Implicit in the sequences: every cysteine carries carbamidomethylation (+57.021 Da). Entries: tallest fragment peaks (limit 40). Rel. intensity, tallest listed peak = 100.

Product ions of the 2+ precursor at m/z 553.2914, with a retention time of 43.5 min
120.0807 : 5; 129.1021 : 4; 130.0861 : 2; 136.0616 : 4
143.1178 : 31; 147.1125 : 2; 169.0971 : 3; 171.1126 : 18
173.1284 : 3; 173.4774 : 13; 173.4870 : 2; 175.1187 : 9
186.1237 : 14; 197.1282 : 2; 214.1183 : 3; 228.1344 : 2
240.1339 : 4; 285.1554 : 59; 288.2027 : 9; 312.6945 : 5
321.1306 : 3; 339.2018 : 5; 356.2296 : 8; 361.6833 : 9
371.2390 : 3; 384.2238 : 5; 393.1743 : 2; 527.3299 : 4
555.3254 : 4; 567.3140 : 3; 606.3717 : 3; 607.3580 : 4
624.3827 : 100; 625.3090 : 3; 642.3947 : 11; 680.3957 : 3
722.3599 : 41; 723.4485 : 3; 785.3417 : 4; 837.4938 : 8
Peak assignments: {"y1 +R": 175.1187, "y2 +L": 288.2027, "y5 +GVT[+79.9663]": 625.3090, "y6 +P": 722.3599, "y6(2+)": 361.6833, "b2 +GI": 171.1126, "b3 +N": 285.1554, "b4 +V": 384.2238, "y3-H3PO4": 371.2390, "y5-H3PO4": 527.3299, "y6-H3PO4": 624.3827, "y6-H3PO4(2+)": 312.6945, "y7-H3PO4": 723.4485, "y8-H3PO4": 837.4938, "a2": 143.1178, "a4": 356.2296, "int. NV-CO": 186.1237, "int. VP": 197.1282, "int. NV": 214.1183, "int. IN": 228.1344}
Best candidate: GINVPGVT[+79.9663]LR - confident, 99%
Mods: phosphorylation on T8
Mass error: -0.9 ppm
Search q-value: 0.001
Protein: Pyruvate kinase (pyk, T0BTR7)
Protein's organism: Alicyclobacillus acidoterrestris
Residues whose order the peaks leave open: G1-I2, G6-T8

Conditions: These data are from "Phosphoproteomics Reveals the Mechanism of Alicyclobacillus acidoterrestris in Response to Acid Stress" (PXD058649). In terms of species, the sample is from Alicyclobacillus acidoterrestris. The study asks how the juice-spoilage bacterium Alicyclobacillus acidoterrestris responds to acid stress at the level of protein phosphorylation. Log-phase cells were moved into medium at pH 2.0, 2.5, 3.0 or 4.0 (control) for 20 or 60 minutes and analysed by quantitative phosphoproteomics. Experimental condition: material: cells; medium: AAM medium. For digestion, trypsin was used. Instrument used: Q Exactive HF. Fragmentation used: HCD.